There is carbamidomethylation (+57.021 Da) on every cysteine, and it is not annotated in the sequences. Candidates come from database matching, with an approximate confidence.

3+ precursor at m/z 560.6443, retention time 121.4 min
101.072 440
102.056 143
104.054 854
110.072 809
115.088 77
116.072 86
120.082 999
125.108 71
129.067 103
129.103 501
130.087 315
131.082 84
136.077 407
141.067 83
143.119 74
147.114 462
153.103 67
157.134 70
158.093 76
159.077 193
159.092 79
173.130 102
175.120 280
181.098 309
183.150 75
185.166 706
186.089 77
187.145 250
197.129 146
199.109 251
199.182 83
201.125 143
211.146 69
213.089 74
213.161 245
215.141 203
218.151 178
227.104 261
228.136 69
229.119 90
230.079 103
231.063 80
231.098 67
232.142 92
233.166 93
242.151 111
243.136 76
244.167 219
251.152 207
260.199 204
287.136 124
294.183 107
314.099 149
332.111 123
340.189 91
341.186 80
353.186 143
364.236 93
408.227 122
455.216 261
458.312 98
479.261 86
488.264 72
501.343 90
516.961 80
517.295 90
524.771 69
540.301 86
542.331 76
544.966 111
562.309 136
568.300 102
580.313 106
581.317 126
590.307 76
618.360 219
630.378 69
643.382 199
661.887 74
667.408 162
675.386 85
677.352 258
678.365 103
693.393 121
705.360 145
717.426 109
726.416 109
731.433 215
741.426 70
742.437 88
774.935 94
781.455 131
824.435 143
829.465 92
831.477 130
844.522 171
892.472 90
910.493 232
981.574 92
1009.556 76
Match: MPELDLHLTEIQLK
Probability: 99%
Close rivals: n/a
Modified residues: none; Calculated monoisotopic mass: 1678.8964 Da; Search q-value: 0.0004; Measured neutral mass: 1678.911 Da
Fragment ions:
y1 147.114
y2 260.199
y4 501.343
y5 630.378
y6 731.433
y7 844.522
y8 981.574
y11++ 661.887
y12++ 726.416
y13++ 774.935
y13+++ 516.961
y1-H2O 129.103
y1-NH3 130.087
int. PEL 340.189
int. LHL 364.236
int. PELD 455.216
int. LDLH 479.261
int. PELDL 568.300
int. PELDLH 705.360
imm(Q) 101.072
imm(E) 102.056
imm(M) 104.054
imm(H) 110.072
y13+++ M+1 517.295

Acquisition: Sample: Candida albicans. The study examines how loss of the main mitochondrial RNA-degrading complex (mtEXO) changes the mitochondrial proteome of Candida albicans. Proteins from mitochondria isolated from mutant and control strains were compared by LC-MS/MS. The sample: material: isolated mitochondria; extract: FASP trypsin digest. The digest was prepared with trypsin. MS instrument: LTQ Orbitrap Elite | fragmentation: HCD.